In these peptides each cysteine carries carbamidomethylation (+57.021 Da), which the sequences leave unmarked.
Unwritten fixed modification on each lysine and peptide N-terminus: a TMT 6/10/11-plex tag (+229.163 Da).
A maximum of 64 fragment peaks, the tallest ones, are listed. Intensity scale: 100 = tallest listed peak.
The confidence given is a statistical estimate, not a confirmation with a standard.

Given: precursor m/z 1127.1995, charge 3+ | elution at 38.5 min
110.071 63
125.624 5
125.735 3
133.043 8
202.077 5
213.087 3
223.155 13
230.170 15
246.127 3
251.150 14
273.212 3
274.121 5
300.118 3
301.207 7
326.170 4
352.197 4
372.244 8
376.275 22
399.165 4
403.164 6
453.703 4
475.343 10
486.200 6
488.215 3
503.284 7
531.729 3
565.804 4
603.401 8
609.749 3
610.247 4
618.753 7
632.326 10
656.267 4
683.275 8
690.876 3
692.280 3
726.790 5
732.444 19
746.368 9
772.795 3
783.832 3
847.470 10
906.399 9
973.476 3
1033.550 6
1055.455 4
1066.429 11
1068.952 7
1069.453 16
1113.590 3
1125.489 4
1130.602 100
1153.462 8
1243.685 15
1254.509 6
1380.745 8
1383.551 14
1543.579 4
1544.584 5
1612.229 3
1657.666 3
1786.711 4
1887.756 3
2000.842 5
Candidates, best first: no peptide assigned
Precursor neutral mass: 3378.577 Da

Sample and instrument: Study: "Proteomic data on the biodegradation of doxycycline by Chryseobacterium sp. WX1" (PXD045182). The origin of the sample is Chryseobacterium sp. P567. The sample: strain: WX1; material: cells; time: 24 h; medium: doxycycline degradation medium. Protease for the digest: trypsin. Fragmentation was carried out by HCD, with Orbitrap Exploris 480 as the instrument.